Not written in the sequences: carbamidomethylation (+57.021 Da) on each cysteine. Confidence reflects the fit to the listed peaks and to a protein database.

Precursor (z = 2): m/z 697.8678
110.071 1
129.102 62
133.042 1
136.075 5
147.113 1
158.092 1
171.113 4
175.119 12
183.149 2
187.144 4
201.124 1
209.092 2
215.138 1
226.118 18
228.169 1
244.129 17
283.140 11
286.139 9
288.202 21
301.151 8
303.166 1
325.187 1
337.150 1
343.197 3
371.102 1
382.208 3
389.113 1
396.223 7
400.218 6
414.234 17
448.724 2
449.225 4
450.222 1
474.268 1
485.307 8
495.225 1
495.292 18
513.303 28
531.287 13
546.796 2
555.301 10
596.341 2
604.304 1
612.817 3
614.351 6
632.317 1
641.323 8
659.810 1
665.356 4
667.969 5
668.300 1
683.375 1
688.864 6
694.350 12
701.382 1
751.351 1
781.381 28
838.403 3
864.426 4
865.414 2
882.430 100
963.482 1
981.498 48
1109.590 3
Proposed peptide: LGDKVTSYGGELR [very high]
Molecular formula: C60H99N17O21
Error: +0.6 ppm
Share of listed intensity explained: 75%
Organism: Homo sapiens
Observed mass: 1393.721 Da
Order not shown by the fragments: G10-E11
Matched peaks: {"immonium Y": 136.075, "y(1)-NH3": 158.092, "b(2)": 171.113, "y(1)": 175.119, "int. VT": 201.124, "int. KV": 228.169, "int. DK": 244.129, "b(3)": 286.139, "y(2)": 288.202, "int. GDK": 301.151, "int. DKV": 343.197, "b(4)-H2O": 396.223, "y(3)-NH3": 400.218, "b(4)": 414.234, "y(4)": 474.268, "a(5)": 485.307, "b(5)-H2O": 495.292, "b(5)": 513.303, "y(5)": 531.287, "y(10)++": 555.301, "b(6)-H2O": 596.341, "y(11)-NH3++": 604.304, "y(11)++": 612.817, "b(6)": 614.351, "y(12)-H2O++": 632.317, "y(12)++": 641.323, "b(7)-H2O": 683.375, "parent-H2O++": 688.864, "y(6)": 694.350, "b(7)": 701.382, "y(7)": 781.381, "y(8)-H2O": 864.426, "y(8)": 882.430, "y(9)-H2O": 963.482, "y(9)": 981.498, "y(10)": 1109.590}

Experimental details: Sample source (organism): Homo sapiens. The sample: material: urine; clinical group: healthy; extract: protein fraction (ultrafiltration retentate, digested); fraction: fraction 6; method: LC-MS/MS, Q Exactive. Method used for fragmentation: HCD.